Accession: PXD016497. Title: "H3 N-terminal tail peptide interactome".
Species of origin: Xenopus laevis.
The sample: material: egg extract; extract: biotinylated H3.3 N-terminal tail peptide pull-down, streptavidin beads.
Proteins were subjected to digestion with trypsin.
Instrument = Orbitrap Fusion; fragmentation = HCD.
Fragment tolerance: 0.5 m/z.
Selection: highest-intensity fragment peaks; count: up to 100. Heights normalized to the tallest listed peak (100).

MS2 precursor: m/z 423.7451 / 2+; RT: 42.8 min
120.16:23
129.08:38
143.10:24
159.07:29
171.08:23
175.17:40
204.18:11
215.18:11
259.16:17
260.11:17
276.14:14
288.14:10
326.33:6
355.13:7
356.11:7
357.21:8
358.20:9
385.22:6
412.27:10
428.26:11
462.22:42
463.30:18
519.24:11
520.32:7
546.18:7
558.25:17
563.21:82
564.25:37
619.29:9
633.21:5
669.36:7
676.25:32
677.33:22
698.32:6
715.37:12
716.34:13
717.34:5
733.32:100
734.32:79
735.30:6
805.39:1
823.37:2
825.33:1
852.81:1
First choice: LGLTWTR, confident, 99%
Elemental formula: C39H63N11O10
Calculated mass: 845.4759 Da
Cleavages seen: 6 of 6
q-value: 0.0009
Protein: tRNA wybutosine-synthesizing protein 2 homolog (trmt12.L, A0A1L8F6S2)
Residues: 109-115
Protein's organism: Xenopus laevis
Order taken from the database: none
Peak identities: 143.10 [a2], 159.07 [W immonium], 171.08 [b2], 175.17 [y1], 259.16 [y2-NH3], 276.14 [y2], 357.21 [a4], 358.20 [y6-H2O^2+], 385.22 [b4], 462.22 [y3], 463.30 [y3 13C], 546.18 [y4-NH3], 563.21 [y4], 564.25 [y4 13C], 676.25 [y5], 715.37 [y6-H2O], 716.34 [y6-NH3], 717.34 [y6-NH3 13C], 733.32 [y6]